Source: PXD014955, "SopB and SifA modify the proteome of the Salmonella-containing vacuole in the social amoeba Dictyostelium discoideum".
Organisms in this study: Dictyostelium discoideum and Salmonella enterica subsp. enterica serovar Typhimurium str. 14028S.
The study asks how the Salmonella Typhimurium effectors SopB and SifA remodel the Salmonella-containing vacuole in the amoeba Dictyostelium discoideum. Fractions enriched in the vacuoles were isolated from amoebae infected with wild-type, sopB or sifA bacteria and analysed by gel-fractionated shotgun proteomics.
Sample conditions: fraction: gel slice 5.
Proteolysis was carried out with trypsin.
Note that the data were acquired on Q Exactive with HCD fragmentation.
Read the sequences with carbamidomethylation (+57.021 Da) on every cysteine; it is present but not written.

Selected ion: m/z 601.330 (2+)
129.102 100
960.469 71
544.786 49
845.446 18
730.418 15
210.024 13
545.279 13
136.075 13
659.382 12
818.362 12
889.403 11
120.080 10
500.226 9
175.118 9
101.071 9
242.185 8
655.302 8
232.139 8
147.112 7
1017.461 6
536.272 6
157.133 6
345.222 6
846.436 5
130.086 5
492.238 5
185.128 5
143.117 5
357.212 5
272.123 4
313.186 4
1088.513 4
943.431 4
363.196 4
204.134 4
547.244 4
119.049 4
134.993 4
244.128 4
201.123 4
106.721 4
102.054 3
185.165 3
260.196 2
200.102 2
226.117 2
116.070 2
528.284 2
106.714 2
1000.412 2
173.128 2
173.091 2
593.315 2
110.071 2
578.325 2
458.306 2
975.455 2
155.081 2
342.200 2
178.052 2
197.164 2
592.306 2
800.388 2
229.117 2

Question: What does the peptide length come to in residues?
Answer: A total of 11 residues.

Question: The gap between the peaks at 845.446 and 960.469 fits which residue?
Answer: Difference 115.023, in line with aspartate (D) (residue mass 115.027).

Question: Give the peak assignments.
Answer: y1 +R = 175.118; y2 +G = 232.139; y3 +I = 345.222; y4 +I = 458.306; y6 +NS = 659.382; y7 +A = 730.418; y8 +D = 845.446; y9 +D = 960.469; y10 2+ +K = 544.786; b2 +IK = 242.185; b3 +D = 357.212; y10-NH3 2+ = 536.272

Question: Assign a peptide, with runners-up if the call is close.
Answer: IKDDANSIIGR, almost certain, 99%

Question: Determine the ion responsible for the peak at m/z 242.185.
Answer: Ion: b2. m/z: 242.185. Corresponds to the first 2 residues (IK), charge 1+.

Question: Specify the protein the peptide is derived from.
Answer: Extracellular superoxide dismutase [Cu-Zn] 3 (sodC, Q54RQ1, Dictyostelium discoideum), residues 129 to 139.

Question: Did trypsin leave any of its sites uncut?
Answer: Count: 1. Location: after K2.